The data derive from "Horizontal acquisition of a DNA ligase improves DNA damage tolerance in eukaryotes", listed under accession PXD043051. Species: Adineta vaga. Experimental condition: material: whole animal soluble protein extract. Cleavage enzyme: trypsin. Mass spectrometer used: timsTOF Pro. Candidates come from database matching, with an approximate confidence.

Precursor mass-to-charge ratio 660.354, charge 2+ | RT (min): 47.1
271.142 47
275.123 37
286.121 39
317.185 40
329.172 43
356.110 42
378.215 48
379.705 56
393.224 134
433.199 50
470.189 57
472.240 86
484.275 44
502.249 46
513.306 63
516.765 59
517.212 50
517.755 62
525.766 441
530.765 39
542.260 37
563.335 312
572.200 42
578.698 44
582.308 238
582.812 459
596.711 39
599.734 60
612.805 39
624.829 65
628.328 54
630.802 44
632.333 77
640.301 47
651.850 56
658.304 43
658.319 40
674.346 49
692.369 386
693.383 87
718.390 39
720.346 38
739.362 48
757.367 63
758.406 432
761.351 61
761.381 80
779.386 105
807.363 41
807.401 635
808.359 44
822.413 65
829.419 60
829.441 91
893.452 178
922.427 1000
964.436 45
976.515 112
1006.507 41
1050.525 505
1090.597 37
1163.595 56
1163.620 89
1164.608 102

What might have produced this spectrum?
* GVLKDDEGIAFR (prob. 99%)

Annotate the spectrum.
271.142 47 [?]
275.123 37 [?]
286.121 39 [?]
317.185 40 [?]
329.172 43 [?]
356.110 42 [?]
378.215 48 [?]
379.705 56 [?]
393.224 134 [y3]
433.199 50 [?]
470.189 57 [?]
472.240 86 [internal-LKDD]
484.275 44 [?]
502.249 46 [?]
513.306 63 [b5]
516.765 59 [y9-H2O^2]
517.212 50 [?]
517.755 62 [?]
525.766 441 [y9^2]
530.765 39 [?]
542.260 37 [?]
563.335 312 [y5]
572.200 42 [?]
578.698 44 [?]
582.308 238 [y10^2]
582.812 459 [?]
596.711 39 [?]
599.734 60 [?]
612.805 39 [?]
624.829 65 [?]
628.328 54 [b6]
630.802 44 [?]
632.333 77 [?]
640.301 47 [?]
651.850 56 [precursor-NH3^2]
658.304 43 [?]
658.319 40 [?]
674.346 49 [?]
692.369 386 [y6]
693.383 87 [?]
718.390 39 [?]
720.346 38 [?]
739.362 48 [b7-H2O]
757.367 63 [b7]
758.406 432 [?]
761.351 61 [?]
761.381 80 [?]
779.386 105 [?]
807.363 41 [?]
807.401 635 [y7]
808.359 44 [?]
822.413 65 [?]
829.419 60 [?]
829.441 91 [?]
893.452 178 [?]
922.427 1000 [y8]
964.436 45 [?]
976.515 112 [?]
1006.507 41 [?]
1050.525 505 [y9]
1090.597 37 [?]
1163.595 56 [y10]
1163.620 89 [?]
1164.608 102 [?]

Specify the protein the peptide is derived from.
Thioredoxin peroxidase (EDS130_LOCUS32781, A0A816BLR5, Adineta ricciae), residues 113 to 124; number of other genes with the same peptide: 1.

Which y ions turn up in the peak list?
y3, y5, y6, y7, y8, y9 and y10.